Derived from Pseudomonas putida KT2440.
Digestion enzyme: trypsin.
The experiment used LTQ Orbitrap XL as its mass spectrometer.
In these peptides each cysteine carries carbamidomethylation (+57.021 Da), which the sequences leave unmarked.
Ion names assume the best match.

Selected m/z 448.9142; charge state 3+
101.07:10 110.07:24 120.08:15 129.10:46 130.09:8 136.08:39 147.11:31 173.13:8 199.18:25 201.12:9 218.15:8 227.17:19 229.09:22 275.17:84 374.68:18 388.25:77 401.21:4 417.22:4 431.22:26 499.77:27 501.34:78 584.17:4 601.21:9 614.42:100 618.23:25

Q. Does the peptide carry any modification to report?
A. The answer is no.

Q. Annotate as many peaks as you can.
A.
  147.11 y1
  218.15 y2
  275.17 y3
  388.25 y4
  501.34 y5
  614.42 y6
  229.09 b2
  618.23 b6
  129.10 y1-H2O
  130.09 y1-NH3
  201.12 y2-NH3
  601.21 b6-NH3
  199.18 LL-CO internal
  227.17 LL internal

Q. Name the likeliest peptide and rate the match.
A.
#1 NNMGNSLLLIGAK [99%]

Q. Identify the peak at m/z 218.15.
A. The m/z 218.15 peak is y2, meaning the last 2 residues (AK), charge 1+.

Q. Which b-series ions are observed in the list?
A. b2 and b6.

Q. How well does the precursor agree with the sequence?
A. The calculated value is m/z 448.9150, and the resulting error is -1.7 ppm.

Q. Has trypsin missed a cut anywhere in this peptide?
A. Count: 0.